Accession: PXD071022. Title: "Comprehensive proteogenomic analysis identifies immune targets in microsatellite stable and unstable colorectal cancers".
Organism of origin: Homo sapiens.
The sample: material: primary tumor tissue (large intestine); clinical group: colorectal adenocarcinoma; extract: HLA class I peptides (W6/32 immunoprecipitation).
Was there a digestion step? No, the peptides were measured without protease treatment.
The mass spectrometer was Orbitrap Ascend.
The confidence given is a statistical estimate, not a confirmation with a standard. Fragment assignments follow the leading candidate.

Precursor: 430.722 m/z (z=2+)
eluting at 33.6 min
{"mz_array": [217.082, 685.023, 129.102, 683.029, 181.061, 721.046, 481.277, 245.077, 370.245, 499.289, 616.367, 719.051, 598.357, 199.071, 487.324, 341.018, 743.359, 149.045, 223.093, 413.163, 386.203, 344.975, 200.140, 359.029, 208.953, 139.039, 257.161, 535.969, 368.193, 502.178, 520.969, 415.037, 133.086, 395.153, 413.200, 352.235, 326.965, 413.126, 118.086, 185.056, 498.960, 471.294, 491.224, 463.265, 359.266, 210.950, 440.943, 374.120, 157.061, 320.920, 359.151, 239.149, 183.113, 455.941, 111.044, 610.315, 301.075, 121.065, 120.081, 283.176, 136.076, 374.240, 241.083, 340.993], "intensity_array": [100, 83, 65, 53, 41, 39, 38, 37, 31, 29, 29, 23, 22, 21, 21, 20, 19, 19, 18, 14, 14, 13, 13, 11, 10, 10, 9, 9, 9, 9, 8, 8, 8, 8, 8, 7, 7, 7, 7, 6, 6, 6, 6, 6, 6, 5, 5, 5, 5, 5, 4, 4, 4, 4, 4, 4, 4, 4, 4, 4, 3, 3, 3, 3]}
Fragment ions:
118.086,y1
217.082,a2
245.077,b2
257.161,internal GAK
359.266,y3
370.245,internal GAKI
374.120,b3
386.203,internal EGAK
413.126,b4-H2O
487.324,y5
502.178,b5
598.357,y6-H2O
616.367,y6
743.359,b7
Sequence: DEEGAKIV (95%)
Mods: none | Theoretical neutral mass: 859.4287 Da | Matched intensity: 31% | Bonds covered: 4 of 7 | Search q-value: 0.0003 | Measured neutral mass: 859.429 Da